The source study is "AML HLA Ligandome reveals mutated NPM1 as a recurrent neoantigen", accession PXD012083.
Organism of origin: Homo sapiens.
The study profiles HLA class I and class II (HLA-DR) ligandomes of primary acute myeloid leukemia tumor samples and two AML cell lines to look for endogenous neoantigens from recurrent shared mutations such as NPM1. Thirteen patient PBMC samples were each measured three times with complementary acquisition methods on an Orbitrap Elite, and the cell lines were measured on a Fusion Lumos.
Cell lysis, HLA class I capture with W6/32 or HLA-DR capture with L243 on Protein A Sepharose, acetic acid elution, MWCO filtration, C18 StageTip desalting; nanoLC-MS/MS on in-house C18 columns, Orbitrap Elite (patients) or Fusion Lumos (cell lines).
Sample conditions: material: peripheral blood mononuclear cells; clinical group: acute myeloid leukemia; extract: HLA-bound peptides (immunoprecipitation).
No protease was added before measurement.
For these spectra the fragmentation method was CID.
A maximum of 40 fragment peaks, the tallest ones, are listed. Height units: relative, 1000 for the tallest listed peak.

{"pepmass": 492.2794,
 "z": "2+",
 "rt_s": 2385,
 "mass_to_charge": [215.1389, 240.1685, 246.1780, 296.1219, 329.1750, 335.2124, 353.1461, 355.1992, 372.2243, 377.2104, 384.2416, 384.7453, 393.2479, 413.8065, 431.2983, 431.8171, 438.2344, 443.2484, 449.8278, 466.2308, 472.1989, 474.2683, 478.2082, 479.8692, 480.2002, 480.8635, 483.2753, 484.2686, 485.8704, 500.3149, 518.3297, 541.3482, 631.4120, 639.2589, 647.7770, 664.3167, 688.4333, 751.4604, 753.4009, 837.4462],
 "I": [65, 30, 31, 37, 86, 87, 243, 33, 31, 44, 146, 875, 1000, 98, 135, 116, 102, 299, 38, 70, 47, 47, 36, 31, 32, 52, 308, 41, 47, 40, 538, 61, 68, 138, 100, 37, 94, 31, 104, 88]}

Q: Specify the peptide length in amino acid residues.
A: Peptide length = 10 residues.

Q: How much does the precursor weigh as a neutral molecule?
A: 982.544 Da = 2 × (m/z − 1.00728).

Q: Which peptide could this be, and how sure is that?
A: (pyro)-QSPGLSGKVK (high)

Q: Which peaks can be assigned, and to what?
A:
- 393.2479: y8++
- 518.3297: y5
- 483.2753: prec-H2O++
- 353.1461: b4
- 384.2416: y8-H2O++
- 431.2983: y4
- 438.2344: a5
- 688.4333: y7
- 837.4462: b9
- 466.2308: b5
- 631.4120: y6
- 500.3149: y5-H2O
- 296.1219: b3
- 355.1992: int SPGL
- 372.2243: int SGKV
- 246.1780: y2

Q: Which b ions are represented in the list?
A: b3, b4, b5 and b9.

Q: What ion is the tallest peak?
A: The peak at m/z 393.2479 comes from y8++, that is, the last 8 residues (PGLSGKVK), charge 2+.

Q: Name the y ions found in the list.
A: y2, y4, y5, y6, y7 and y8.